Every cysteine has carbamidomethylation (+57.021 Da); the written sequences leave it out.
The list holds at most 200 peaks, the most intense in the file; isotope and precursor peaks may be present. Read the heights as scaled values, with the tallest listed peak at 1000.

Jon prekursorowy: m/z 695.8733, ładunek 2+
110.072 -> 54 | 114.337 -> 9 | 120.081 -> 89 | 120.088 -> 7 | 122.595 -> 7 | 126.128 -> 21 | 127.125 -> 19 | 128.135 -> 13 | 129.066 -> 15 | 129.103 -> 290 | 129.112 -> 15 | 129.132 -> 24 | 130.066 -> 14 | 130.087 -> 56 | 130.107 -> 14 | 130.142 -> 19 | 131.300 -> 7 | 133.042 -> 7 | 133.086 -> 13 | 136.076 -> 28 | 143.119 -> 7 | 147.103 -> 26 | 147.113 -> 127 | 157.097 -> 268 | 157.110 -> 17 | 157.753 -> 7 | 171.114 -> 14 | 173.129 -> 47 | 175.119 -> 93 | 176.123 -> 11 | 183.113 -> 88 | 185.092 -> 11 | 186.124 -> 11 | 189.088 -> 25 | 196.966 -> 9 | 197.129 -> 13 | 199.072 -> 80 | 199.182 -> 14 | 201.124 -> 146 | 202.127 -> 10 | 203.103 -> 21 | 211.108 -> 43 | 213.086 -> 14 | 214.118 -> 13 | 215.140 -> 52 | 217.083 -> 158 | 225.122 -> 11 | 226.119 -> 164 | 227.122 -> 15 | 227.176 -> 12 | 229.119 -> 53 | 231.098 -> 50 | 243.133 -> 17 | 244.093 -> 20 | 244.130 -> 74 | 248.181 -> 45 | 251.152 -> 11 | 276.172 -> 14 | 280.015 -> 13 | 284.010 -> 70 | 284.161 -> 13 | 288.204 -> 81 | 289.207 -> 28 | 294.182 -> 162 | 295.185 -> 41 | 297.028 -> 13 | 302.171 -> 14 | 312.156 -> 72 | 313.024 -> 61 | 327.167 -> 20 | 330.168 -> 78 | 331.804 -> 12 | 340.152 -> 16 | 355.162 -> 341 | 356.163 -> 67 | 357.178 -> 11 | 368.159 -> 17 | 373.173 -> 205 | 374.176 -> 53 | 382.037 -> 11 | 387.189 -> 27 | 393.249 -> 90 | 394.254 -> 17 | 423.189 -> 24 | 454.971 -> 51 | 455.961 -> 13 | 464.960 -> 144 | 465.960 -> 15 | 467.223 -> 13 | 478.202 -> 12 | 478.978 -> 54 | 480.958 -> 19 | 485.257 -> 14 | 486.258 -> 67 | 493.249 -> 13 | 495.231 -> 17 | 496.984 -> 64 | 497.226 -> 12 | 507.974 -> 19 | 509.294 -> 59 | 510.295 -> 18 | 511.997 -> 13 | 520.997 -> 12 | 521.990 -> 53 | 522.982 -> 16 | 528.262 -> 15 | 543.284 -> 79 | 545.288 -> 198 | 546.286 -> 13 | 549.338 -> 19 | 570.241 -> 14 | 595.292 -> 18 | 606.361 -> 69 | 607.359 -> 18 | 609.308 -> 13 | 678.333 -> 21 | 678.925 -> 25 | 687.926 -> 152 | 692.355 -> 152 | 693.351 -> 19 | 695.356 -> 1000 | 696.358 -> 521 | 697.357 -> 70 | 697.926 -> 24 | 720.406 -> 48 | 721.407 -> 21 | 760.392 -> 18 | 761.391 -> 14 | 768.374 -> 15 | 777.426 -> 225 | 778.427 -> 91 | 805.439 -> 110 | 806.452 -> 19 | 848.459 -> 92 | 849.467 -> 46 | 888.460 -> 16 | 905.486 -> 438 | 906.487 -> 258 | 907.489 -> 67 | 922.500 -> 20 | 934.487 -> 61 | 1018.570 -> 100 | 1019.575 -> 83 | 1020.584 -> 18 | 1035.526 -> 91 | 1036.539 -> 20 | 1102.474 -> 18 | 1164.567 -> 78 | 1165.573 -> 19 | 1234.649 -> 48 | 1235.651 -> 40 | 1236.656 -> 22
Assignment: [Carbamyl]-ISELGAGNGGVVFK 99%
PTMs: carbamylation on the N-terminus
Calculated mass: 1389.7252 Da
Species: Homo sapiens
Precursor neutral mass: 1389.732 Da
Interpreted peaks: 120.081 immonium F, 129.066 int(GA), 129.103 a1, 130.087 y1-NH3, 143.119 int(LG-CO), 147.113 y1, 157.097 b1, 171.114 int(LG), 189.088 int(SE-CO), 199.072 int(SE-H2O), 214.118 int(GGV), 215.140 int(EL-CO), 217.083 int(SE), 225.122 int(EL-H2O), 226.119 b2-H2O, 227.122 b2-H2O iso1, 243.133 int(EL), 244.130 b2, 276.172 y2-H2O, 294.182 y2, 295.185 y2 iso1, 312.156 int(SEL-H2O), 330.168 int(SEL), 355.162 b3-H2O, 356.163 b3-H2O iso1, 373.173 b3, 374.176 b3 iso1, 387.189 int(SELG), 393.249 y3, 394.254 y3 iso1, 486.258 b4, 543.284 b5, 549.338 y5, 606.361 y6, 607.359 y6 iso1, 609.308 y13-NH3++, 720.406 y7, 721.407 y7 iso1, 777.426 y8, 778.427 y8 iso1, 848.459 y9, 849.467 y9 iso1, 888.460 y10-NH3, 905.486 y10, 906.487 y10 iso1, 907.489 y10 iso2, 1018.570 y11, 1019.575 y11 iso1, 1020.584 y11 iso2, 1234.649 y13, 1235.651 y13 iso1, 1236.656 y13 iso2

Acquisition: The sample was obtained from Homo sapiens. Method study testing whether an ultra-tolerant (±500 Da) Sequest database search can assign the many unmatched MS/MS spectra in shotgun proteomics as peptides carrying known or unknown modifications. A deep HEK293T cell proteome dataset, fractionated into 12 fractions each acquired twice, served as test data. Sample details: strain: HEK293T; material: cells; method: Q Exactive, data-dependent MS/MS. Digested with trypsin. Fragmented using HCD.